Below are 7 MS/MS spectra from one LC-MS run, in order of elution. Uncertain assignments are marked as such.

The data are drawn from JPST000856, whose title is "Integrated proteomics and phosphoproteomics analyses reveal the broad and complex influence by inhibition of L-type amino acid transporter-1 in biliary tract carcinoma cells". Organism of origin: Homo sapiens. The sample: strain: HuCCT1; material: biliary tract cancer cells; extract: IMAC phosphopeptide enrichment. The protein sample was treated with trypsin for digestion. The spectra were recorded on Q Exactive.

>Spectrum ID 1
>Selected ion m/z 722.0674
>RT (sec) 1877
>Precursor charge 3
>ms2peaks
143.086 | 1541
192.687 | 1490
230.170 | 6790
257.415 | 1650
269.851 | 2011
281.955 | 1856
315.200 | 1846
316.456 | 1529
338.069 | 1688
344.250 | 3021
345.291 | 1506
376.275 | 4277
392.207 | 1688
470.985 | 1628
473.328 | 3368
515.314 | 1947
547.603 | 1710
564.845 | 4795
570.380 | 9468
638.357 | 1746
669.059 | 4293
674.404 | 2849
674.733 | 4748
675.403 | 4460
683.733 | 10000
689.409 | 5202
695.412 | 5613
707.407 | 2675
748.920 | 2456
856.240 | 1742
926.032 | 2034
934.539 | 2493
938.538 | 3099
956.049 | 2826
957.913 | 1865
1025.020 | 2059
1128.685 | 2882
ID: [+229.1629]-RERPTS[+79.9663]PAPHRPPK[+229.1629] (strong)
Error: -1.3 ppm | Source protein: NAD-dependent protein deacylase sirtuin-6 (SIRT6, Q8N6T7)
Marked peaks:
mz,ion
376.275,y1+
473.328,y2+
570.380,y3+
1128.685,y8+
564.845,y8++
515.314,b2+
938.538,b6-H3PO4+
748.920,b11-H3PO4++
689.409,p-H3PO4+++
230.170,tag ion

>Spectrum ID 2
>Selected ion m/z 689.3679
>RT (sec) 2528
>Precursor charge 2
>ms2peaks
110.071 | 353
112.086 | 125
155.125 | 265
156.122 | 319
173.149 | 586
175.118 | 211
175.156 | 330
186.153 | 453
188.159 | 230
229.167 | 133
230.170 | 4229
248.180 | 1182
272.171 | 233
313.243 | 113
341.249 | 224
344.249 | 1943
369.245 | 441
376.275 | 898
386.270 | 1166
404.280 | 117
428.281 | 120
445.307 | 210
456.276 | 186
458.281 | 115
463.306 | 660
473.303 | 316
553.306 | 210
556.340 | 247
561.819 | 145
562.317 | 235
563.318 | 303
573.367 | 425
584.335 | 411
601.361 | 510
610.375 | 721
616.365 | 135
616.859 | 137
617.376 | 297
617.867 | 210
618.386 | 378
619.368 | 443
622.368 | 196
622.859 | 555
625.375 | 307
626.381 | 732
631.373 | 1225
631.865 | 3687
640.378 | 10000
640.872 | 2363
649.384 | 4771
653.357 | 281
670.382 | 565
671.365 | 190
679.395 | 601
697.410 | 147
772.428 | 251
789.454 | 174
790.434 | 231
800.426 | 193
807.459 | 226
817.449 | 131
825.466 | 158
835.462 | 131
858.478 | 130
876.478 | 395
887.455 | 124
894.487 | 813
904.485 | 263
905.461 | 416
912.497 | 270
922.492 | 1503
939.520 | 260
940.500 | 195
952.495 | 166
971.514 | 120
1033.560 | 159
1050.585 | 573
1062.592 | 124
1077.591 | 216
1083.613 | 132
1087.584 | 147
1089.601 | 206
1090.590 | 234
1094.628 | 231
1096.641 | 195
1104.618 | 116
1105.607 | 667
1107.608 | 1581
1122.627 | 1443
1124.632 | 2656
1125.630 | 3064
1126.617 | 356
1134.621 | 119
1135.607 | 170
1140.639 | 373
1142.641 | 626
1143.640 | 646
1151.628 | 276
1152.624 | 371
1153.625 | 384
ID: [+229.1629]-RSQS[+79.9663]FSK[+229.1629] (very strong)
Error: -0.5 ppm | Source protein: Cordon-bleu protein-like 1 (COBLL1, Q53SF7)
Marked peaks:
mz,ion
376.275,y1+
463.306,y2+
610.375,y3+
386.270,b1+
473.303,b2+
601.361,b3+
679.395,y4-H3PO4+
807.459,y5-H3PO4+
894.487,y6-H3PO4+
456.276,b2-NH3+
584.335,b3-NH3+
670.382,b4-H3PO4+
817.449,b5-H3PO4+
904.485,b6-H3PO4+
445.307,a2+
573.367,a3+
640.378,p-H3PO4++
112.086,imm R-NH3
230.170,tag ion

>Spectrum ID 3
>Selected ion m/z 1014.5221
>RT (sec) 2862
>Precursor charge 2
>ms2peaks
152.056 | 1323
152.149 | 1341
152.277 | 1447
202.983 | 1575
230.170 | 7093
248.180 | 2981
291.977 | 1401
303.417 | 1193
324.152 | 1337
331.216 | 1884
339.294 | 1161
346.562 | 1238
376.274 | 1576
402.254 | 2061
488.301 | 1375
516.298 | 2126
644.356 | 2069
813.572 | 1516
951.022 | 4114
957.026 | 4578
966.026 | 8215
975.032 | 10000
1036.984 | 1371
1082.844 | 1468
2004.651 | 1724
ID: [+229.1629]-TANAGPPRPSSSGY[+79.9663]K[+229.1629] (very weak) or [+229.1629]-TANAGPPRPSSS[+79.9663]GYK[+229.1629] (very weak) or [+229.1629]-TANAGPPRPSS[+79.9663]SGYK[+229.1629] (very weak) or [+229.1629]-TANAGPPRPS[+79.9663]SSGYK[+229.1629] (very weak)
Same sequence; the site is what is uncertain.
Source protein: Zinc finger protein 185 (ZNF185, O15231)
Marked peaks, taking the likeliest candidate:
mz,ion
376.274,y1+
331.216,b1+
402.254,b2+
516.298,b3+
644.356,b5+
488.301,a3+
230.170,tag ion

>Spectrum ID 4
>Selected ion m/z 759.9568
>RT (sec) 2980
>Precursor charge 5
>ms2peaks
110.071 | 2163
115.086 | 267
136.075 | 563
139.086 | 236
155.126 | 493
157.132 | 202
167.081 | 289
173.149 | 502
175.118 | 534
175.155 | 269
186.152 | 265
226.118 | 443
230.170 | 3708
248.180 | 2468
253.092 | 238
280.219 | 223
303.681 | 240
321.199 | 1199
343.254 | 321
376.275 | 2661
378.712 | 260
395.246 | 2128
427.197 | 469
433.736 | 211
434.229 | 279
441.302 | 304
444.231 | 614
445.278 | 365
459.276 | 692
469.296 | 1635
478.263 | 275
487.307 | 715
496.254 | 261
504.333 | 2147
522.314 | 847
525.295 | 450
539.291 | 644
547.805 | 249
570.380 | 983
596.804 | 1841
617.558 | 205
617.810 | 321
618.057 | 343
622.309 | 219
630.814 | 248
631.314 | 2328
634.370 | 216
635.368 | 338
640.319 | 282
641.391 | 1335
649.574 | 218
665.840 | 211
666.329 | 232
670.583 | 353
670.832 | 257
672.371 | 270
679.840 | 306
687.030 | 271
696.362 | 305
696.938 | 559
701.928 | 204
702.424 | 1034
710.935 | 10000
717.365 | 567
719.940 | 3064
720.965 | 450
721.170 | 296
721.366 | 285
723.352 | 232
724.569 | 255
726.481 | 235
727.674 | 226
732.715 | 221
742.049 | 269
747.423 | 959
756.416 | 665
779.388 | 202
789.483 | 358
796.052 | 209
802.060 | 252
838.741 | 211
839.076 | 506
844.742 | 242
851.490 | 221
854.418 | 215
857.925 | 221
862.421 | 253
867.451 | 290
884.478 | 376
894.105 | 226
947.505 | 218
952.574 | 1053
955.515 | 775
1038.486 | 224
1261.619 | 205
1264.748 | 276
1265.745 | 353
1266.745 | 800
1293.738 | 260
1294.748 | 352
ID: [+229.1629]-K[+229.1629]SDGAC[+57.0215]DS[+79.9663]PSSDK[+229.1629]ENSS[+79.9663]QIAQDHQK[+229.1629] (very weak) or [+229.1629]-K[+229.1629]SDGAC[+57.0215]DS[+79.9663]PSSDK[+229.1629]ENS[+79.9663]SQIAQDHQK[+229.1629] (very weak) or [+229.1629]-K[+229.1629]SDGAC[+57.0215]DS[+79.9663]PSS[+79.9663]DK[+229.1629]ENSSQIAQDHQK[+229.1629] (very weak) or [+229.1629]-K[+229.1629]SDGAC[+57.0215]DS[+79.9663]PS[+79.9663]SDK[+229.1629]ENSSQIAQDHQK[+229.1629] (very weak)
Same sequence; the site is what is uncertain.
Source protein: Tyrosine-protein kinase BAZ1B (BAZ1B, Q9UIG0)
Marked peaks, taking the likeliest candidate:
mz,ion
376.275,y1+
504.333,y2+
641.391,y3+
321.199,y3++
756.416,y4+
378.712,y4++
884.478,y5+
955.515,y6+
478.263,y6++
789.483,b3+
395.246,b3++
459.276,b5++
539.291,b6++
596.804,b7++
487.307,y2-NH3+
867.451,y5-NH3+
433.736,y5-H2O++
434.229,y5-NH3++
1261.619,b8-H3PO4+
631.314,b8-H3PO4++
679.840,b9-H3PO4++
723.352,b10-H3PO4++
110.071,imm H
230.170,tag ion

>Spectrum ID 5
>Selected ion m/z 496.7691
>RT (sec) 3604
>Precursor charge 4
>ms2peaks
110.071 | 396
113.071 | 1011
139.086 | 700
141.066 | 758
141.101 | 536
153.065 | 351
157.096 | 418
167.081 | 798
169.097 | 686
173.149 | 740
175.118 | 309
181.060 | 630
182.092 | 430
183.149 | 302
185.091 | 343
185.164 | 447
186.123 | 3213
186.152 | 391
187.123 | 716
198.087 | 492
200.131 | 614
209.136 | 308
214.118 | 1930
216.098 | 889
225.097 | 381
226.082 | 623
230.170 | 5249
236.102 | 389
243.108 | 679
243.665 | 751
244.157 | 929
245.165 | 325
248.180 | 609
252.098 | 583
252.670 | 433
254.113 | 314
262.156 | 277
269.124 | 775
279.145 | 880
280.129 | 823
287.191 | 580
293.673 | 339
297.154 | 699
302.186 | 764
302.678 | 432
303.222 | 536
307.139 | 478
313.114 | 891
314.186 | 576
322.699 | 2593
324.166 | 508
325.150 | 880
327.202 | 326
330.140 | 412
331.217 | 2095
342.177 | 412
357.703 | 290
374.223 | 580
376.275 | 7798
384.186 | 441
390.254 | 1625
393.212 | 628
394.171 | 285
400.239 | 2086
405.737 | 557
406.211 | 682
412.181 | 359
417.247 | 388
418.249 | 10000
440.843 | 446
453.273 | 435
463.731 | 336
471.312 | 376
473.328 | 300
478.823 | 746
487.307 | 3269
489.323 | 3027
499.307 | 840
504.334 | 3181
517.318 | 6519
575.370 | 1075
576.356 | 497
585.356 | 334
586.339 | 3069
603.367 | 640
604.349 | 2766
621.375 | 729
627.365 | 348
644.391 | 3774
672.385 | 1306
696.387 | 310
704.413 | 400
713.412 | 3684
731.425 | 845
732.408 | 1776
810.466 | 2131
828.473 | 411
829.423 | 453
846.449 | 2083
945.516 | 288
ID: [+229.1629]-TSVSQNVIPSS[+79.9663]AQK[+229.1629] (strong)
Error: +1.5 ppm | Source protein: Centromere protein C (CENPC, Q03188)
Marked peaks:
mz,ion
376.275,y1+
504.334,y2+
252.670,y2++
575.370,y3+
463.731,y6++
331.217,b1+
418.249,b2+
517.318,b3+
604.349,b4+
732.408,b5+
846.449,b6+
945.516,b7+
487.307,y2-NH3+
244.157,y2-NH3++
644.391,y4-H3PO4+
322.699,y4-H3PO4++
731.425,y5-H3PO4+
828.473,y6-H3PO4+
400.239,b2-H2O+
499.307,b3-H2O+
586.339,b4-H2O+
829.423,b6-NH3+
303.222,a1+
390.254,a2+
489.323,a3+
576.356,a4+
704.413,a5+
157.096,internal PS-CO
167.081,internal PS-H2O
185.091,internal PS
186.123,internal NV-CO
198.087,internal SQ-H2O
214.118,internal NV
216.098,internal SQ
243.108,internal QN
327.202,internal NVI
330.140,internal SQN
342.177,internal QNV
230.170,tag ion

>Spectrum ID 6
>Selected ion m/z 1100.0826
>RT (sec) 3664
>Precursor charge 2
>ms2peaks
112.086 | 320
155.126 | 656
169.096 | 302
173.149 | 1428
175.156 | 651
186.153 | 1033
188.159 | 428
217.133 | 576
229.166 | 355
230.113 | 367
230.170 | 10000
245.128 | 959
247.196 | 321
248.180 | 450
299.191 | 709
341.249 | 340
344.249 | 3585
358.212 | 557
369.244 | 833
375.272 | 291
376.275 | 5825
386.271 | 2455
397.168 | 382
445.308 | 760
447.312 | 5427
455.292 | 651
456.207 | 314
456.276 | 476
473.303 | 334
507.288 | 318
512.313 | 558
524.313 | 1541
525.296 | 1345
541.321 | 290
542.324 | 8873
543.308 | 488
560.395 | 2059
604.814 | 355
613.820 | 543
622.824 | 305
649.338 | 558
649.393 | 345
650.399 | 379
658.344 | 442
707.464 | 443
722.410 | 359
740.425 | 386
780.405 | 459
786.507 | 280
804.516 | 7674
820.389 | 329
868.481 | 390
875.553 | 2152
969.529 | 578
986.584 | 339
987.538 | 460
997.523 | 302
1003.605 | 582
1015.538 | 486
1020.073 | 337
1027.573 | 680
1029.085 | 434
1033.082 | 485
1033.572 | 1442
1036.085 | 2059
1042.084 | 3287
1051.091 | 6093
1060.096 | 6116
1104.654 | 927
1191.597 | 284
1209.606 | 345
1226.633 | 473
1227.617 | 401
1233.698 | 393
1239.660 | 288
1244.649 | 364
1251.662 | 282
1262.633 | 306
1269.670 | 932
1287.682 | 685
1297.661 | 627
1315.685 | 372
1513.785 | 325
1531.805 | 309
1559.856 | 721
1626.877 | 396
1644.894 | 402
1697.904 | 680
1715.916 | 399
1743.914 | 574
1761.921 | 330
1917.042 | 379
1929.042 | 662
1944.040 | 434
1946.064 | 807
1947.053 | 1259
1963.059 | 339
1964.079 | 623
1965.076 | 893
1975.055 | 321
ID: [+229.1629]-RSS[+79.9663]PTQETQAPFIAK[+229.1629] (strong)
Error: +0.2 ppm | Source protein: Isoform 5 of Zinc finger protein 185 (ZNF185, O15231-5)
Marked peaks:
mz,ion
376.275,y1+
447.312,y2+
560.395,y3+
707.464,y4+
804.516,y5+
875.553,y6+
1003.605,y7+
1104.654,y8+
1233.698,y9+
1559.856,y12+
386.271,b1+
473.303,b2+
820.389,b12++
986.584,y7-NH3+
1715.916,y14-H3PO4+
455.292,b2-H2O+
456.276,b2-NH3+
542.324,b3-H3PO4+
740.425,b5-H3PO4+
868.481,b6-H3PO4+
997.523,b7-H3PO4+
1226.633,b9-H3PO4+
613.820,b9-H3PO4++
1297.661,b10-H3PO4+
649.338,b10-H3PO4++
445.308,a2+
1051.091,p-H3PO4++
169.096,internal AP
217.133,internal PF-CO
230.113,internal TQ
245.128,internal PF
358.212,internal PFI
456.207,internal PTQE
112.086,imm R-NH3
230.170,tag ion

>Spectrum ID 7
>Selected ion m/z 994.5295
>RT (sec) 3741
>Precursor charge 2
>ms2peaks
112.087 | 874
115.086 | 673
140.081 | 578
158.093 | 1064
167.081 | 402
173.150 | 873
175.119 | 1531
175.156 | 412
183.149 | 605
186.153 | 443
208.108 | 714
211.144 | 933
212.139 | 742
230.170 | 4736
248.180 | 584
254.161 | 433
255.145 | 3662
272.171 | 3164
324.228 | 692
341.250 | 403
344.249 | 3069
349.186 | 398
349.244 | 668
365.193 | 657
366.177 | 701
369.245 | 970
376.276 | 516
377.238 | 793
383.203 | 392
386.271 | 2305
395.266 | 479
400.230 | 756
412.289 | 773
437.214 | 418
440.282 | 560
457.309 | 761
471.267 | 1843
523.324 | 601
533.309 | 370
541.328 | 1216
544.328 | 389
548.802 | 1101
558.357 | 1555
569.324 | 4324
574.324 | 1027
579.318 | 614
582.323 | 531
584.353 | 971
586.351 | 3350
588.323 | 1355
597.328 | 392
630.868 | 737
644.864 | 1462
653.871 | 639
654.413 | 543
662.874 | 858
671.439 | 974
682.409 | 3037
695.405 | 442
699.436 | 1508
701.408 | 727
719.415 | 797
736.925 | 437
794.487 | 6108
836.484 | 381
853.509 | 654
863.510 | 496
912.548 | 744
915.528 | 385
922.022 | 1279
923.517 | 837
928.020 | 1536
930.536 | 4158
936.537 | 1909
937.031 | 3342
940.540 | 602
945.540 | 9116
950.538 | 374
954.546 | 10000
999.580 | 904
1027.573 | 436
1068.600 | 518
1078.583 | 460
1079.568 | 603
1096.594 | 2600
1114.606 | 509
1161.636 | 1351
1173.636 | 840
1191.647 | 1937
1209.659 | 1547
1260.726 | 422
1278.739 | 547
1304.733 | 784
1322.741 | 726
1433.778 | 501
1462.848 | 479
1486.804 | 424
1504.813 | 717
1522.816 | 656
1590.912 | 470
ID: [+229.1629]-RAELPGSSS[+79.9663]PLLAQPR (very strong)
Error: -0.5 ppm | Source protein: Rho GTPase-activating protein 39 (ARHGAP39, Q9C0H5)
Marked peaks:
mz,ion
175.119,y1+
272.171,y2+
400.230,y3+
471.267,y4+
584.353,y5+
794.487,y7+
386.271,b1+
457.309,b2+
586.351,b3+
699.436,b4+
853.509,b6+
940.540,b7+
1027.573,b8+
158.093,y1-NH3+
254.161,y2-H2O+
255.145,y2-NH3+
383.203,y3-NH3+
863.510,y8-H3PO4+
950.538,y9-H3PO4+
1191.647,y12-H3PO4+
1304.733,y13-H3PO4+
1433.778,y14-H3PO4+
1504.813,y15-H3PO4+
440.282,b2-NH3+
569.324,b3-NH3+
682.409,b4-NH3+
836.484,b6-NH3+
923.517,b7-NH3+
1096.594,b9-H3PO4+
548.802,b9-H3PO4++
597.328,b10-H3PO4++
653.871,b11-H3PO4++
558.357,a3+
671.439,a4+
912.548,a7+
999.580,a8+
945.540,p-H3PO4++
183.149,internal LP-CO
211.144,internal LP
324.228,internal PLL
395.266,internal PLLA
523.324,internal PLLAQ
112.087,imm R-NH3
230.170,tag ion